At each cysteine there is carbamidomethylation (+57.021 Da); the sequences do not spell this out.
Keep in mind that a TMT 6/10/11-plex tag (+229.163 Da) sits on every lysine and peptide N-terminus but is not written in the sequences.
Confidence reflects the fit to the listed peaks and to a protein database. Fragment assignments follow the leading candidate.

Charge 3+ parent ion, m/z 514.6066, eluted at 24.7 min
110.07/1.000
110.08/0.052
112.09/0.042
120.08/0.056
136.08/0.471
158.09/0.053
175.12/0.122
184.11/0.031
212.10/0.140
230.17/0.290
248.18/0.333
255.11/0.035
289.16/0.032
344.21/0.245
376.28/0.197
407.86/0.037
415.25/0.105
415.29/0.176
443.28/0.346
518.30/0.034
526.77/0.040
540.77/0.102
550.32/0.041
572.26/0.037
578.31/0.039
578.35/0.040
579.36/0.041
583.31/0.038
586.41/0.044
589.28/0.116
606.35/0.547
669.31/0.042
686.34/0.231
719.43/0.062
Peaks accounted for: 175.12 = y1 | 289.16 = y2 | 589.28 = y4 | 686.34 = y5 | 344.21 = b1 | 443.28 = b2 | 606.35 = b3 | 719.43 = b4 | 158.09 = y1-17 | 572.26 = y4-17 | 669.31 = y5-17 | 415.29 = a2 | 578.35 = a3 | 184.11 = int(PN-28) | 212.10 = int(PN) | 110.07 = H immonium | 112.09 = R-17 immonium | 136.08 = Y immonium | 230.17 = tag ion
Best match: NVYIHPNWNR
Match confidence: almost certain
Runners-up: none in contention
Mods: only the fixed ones
Calculated monoisotopic mass: 1540.8102 Da
Precursor error: -7.9 ppm
Intensity explained: 77%
Species: Danio rerio
Peptide ends: one end was not made by the enzyme
Order taken from the database: N7-W8

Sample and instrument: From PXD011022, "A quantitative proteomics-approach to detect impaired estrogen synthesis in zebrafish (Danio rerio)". Source species: Danio rerio. Digested with trypsin. MS/MS acquired on Q Exactive.